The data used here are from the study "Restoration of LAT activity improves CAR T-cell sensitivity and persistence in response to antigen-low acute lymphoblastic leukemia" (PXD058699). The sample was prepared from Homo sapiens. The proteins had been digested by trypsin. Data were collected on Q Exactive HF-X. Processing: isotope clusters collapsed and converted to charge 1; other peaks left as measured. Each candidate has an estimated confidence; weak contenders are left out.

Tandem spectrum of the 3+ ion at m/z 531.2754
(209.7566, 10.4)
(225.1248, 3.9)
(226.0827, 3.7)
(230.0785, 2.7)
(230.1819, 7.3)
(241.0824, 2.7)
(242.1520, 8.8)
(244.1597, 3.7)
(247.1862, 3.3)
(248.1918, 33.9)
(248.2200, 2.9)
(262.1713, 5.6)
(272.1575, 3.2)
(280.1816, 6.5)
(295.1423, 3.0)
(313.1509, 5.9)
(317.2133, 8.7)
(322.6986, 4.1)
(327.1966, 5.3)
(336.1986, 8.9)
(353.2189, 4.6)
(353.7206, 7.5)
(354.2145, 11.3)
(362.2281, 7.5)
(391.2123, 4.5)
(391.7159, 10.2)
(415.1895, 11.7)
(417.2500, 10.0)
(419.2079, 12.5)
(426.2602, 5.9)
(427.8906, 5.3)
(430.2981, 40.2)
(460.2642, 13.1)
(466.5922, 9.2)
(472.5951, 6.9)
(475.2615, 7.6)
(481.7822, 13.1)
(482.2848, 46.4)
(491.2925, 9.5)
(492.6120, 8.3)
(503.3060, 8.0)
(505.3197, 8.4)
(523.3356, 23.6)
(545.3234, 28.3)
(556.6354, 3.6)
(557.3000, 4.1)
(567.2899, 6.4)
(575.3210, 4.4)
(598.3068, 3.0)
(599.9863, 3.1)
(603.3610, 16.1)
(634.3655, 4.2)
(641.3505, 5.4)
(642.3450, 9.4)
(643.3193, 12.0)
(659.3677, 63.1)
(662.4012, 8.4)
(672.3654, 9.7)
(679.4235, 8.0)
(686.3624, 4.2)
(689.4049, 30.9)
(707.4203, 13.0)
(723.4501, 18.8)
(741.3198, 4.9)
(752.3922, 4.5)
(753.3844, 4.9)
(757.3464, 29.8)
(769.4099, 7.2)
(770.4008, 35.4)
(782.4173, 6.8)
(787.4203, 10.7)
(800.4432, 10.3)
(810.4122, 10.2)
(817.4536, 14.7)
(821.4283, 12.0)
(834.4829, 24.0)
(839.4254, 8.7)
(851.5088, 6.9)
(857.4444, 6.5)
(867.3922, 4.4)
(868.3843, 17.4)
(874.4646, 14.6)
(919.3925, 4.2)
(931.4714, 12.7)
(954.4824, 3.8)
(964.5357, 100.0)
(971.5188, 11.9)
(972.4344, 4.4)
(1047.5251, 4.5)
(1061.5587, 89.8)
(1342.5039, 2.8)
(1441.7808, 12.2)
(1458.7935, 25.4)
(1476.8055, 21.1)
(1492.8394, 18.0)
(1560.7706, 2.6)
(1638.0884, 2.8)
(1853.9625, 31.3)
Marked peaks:
| m/z | ion |
|---|---|
| 230.18 | y2-H2O |
| 248.19 | y2 |
| 248.22 | b2-NH3 |
| 262.17 | b4^2 |
| 313.15 | y5-H2O^2 |
| 317.21 | y3-H3PO4 |
| 354.21 | b6^2 |
| 391.21 | int K(+4.03)EE |
| 415.19 | y3 |
| 430.30 | y4-H3PO4 |
| 475.26 | b8^2 |
| 505.32 | b4-H2O |
| 523.34 | b4 |
| 545.32 | y5-H3PO4 |
| 603.36 | b5-NH3 |
| 659.37 | y6-H3PO4 |
| 672.37 | b12-H3PO4^2 |
| 679.42 | a6 |
| 689.40 | b6-H2O |
| 707.42 | b6 |
| 757.35 | y6 |
| 867.39 | y7-H2O |
| 868.38 | y7-NH3 |
| 874.46 | y8-H3PO4 |
| 971.52 | y9-H3PO4 |
| 972.43 | y8 |
| 1047.53 | b9-NH3 |
Possible sequences:
1. K(+4.03)K(+4.03)EEPSQNDIS(+79.97)PK(+4.03) (prob. 0.99)
Modified residues: a SILAC label on K1, a SILAC label on K2, phosphorylation on S11 and a SILAC label on K13 | Calculated mass: 1590.8044 Da | Explained intensity: 34% | Bonds covered: 7 of 12 | Protein: Nucleolar RNA helicase 2 (DDX21, Q9NR30) | Protein positions: 79-91 | Protein's organism: Homo sapiens | Residues whose order the peaks leave open: K1-E4, D9-I10, P12-K13